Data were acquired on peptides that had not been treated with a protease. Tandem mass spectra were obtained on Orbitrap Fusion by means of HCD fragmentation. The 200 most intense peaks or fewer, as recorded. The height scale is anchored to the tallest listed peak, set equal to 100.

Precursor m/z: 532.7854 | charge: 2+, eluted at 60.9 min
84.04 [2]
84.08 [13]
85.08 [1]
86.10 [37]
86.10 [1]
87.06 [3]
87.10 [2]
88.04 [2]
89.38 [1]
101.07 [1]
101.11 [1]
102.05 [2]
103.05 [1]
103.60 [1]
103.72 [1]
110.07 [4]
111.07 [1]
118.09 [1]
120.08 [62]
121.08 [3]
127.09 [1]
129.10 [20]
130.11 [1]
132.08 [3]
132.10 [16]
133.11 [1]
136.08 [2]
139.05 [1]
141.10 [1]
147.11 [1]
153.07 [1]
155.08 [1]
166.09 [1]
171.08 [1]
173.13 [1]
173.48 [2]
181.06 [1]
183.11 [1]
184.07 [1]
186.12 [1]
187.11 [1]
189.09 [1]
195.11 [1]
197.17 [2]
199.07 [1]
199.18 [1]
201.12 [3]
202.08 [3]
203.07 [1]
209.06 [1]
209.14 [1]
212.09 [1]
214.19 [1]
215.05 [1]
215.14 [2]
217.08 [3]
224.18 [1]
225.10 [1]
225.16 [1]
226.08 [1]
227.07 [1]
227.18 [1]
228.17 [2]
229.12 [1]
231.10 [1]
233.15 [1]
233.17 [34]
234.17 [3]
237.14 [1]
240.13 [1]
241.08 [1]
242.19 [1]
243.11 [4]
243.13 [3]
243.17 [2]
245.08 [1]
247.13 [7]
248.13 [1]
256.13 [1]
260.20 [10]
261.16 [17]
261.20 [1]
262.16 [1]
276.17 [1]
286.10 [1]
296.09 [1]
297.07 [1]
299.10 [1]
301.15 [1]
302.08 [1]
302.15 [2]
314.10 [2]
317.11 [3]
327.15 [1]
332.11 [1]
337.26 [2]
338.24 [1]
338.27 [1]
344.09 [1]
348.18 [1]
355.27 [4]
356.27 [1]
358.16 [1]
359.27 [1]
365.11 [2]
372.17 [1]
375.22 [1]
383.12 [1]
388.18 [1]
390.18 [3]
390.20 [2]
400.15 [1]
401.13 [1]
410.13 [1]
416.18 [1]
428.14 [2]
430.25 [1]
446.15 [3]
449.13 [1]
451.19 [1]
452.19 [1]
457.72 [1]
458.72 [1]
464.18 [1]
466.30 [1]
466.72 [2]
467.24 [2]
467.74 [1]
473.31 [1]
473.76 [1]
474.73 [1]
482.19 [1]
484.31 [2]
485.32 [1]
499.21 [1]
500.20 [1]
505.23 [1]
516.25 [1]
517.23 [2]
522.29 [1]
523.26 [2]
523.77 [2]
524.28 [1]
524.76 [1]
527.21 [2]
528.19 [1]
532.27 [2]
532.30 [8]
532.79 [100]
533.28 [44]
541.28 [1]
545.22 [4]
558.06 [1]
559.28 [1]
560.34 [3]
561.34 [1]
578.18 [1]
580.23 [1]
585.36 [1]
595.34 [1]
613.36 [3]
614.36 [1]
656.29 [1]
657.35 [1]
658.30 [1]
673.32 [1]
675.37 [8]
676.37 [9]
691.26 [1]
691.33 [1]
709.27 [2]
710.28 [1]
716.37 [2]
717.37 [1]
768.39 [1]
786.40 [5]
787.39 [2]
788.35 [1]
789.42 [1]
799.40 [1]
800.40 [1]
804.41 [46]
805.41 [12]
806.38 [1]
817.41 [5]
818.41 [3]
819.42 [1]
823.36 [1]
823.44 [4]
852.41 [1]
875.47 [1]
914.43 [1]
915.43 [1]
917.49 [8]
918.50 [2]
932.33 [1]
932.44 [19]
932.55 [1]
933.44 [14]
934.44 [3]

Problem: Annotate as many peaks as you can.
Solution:
mz,ion
132.10,y1 +L
260.20,y2 +K
359.27,y3 +V
473.31,y4 +N
560.34,y5 +S
675.37,y6 +D
804.41,y7 +E
917.49,y8 +L
261.16,b2 +FL
390.20,b3 +E
505.23,b4 +D
467.24,b8(2+)
243.17,y2-NH3
657.35,y6-H2O
786.40,y7-H2O
788.35,b7-NH3
233.17,a2
532.79,p(2+)
184.07,int(SN-H2O)
202.08,int(SN)
203.07,int(DS)
215.14,int(LE-CO)
217.08,int(ED-CO)
227.07,int(ED-H2O)
228.17,int(VK)
243.13,int(LE)
245.08,int(ED)
299.10,int(DSN-H2O)
301.15,int(SNV)
314.10,int(EDS-H2O)
317.11,int(DSN)
332.11,int(EDS)
358.16,int(LED)
416.18,int(DSNV)
446.15,int(EDSN)
84.04,immonium E-H2O
84.08,immonium K-NH3
86.10,immonium L/I
87.06,immonium N
88.04,immonium D
101.11,immonium K
102.05,immonium E
120.08,immonium F
85.08,immonium K-NH3 13C
87.10,immonium L/I 13C
121.08,immonium F 13C
133.11,y1 13C
234.17,a2 13C
261.20,y2 13C
262.16,b2 13C
467.74,b8(2+) 13C
533.28,p(2+) 13C
561.34,y5 13C
805.41,y7 13C
918.50,y8 13C

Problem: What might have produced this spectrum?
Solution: FLEDSNVKL (confident)
Probably co-isolated: KLIEECTDL, 2+, precursor 532.27. Ions: b2 242.19, y2 247.13, y3 348.18, b3 355.27, y4 451.19, b4 484.31, y5 580.23, b5 613.36, y6 709.27, b6 716.37, b7 817.41, b8 932.44